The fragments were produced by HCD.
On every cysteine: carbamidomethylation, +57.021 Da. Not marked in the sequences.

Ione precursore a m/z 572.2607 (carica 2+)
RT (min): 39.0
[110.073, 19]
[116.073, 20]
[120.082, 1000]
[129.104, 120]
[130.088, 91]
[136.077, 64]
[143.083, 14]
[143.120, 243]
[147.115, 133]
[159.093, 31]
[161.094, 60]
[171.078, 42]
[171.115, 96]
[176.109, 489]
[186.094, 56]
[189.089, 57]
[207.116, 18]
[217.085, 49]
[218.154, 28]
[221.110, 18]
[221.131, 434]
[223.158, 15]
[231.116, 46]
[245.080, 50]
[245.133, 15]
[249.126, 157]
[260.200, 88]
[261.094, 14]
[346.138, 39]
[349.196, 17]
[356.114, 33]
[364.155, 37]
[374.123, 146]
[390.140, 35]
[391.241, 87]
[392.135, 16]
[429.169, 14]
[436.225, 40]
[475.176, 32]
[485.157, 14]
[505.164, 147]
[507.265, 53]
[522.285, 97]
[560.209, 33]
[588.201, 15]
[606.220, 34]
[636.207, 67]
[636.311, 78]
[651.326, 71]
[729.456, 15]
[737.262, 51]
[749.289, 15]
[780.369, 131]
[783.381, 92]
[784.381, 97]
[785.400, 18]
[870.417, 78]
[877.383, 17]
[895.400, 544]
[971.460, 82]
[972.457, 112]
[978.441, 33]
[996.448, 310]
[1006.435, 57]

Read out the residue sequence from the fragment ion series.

The neutral mass is 1142.507 Da for the 2+ precursor at m/z 572.2607.

Reading the y ions from the C-terminus, with water plus a proton (19.018) as the start:
y1 147.115: +128.097 = K
y2 260.200: +113.085 = L/I
y3 391.241: +131.041 = M
y4 522.285: +131.044 = M
y5 651.326: +129.041 = E
y6 780.369: +129.043 = E
y7 895.400: +115.031 = D
y8 996.448: +101.048 = T
What remains between the final y ion and the whole peptide (MH+)? 147.07 = F

b series, N-terminal residue first, counted from a proton (1.007):
b2 249.126: +248.119 = a gap that fits F + T (order open)
b3 364.155: +115.029 = D

Record: peptide FTDEEMMIK, matched; mass 1142.499 Da, calculated. These steps cannot tell L from I.

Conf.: very strong
Ion assignments: 120.082 imm. F, 129.104 y1-H2O, 130.088 y1-NH3, 147.115 y1, 189.089 int TD-CO, 217.085 int TD, 221.131 a2, 231.116 b2-H2O, 245.080 int DE, 245.133 int MI, 249.126 b2, 260.200 y2, 261.094 int EM, 356.114 int DEE-H2O, 364.155 b3, 374.123 int DEE, 390.140 int EEM, 391.241 y3, 392.135 int EMM, 475.176 int TDEE, 505.164 int DEEM, 522.285 y4, 651.326 y5, 780.369 y6, 877.383 y7-H2O, 895.400 y7, 978.441 y8-H2O, 996.448 y8